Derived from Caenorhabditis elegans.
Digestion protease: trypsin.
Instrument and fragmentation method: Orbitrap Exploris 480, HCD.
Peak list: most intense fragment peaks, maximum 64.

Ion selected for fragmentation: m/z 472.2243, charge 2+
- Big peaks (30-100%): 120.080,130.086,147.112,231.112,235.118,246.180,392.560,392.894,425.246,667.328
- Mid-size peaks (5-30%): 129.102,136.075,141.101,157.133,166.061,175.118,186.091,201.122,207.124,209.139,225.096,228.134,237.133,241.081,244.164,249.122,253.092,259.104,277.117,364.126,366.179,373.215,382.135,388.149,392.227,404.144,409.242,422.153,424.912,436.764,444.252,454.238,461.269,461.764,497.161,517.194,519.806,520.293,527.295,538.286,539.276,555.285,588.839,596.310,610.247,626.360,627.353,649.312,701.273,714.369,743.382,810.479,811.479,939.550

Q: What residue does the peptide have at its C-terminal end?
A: K (lysine).

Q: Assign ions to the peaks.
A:
120.080  imm. F
147.112  y1
667.328  y5
246.180  y2
130.086  y1-NH3
538.286  y4
249.122  a2
649.312  y5-H2O
129.102  y1-H2O
409.242  y3
259.104  b2-H2O
136.075  imm. Y
388.149  b3-H2O
422.153  EEY internal
404.144  EEY-H2O internal
517.194  b4-H2O
277.117  b2

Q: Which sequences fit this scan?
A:
1. EFEEYVK (0.99)

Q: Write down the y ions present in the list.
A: y1, y2, y3, y4 and y5.

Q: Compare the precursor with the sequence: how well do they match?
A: Theoretical m/z = 472.2240, thus error = +0.6 ppm.

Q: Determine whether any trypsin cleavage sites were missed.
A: Missed cleavages: none.

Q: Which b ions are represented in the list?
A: b2.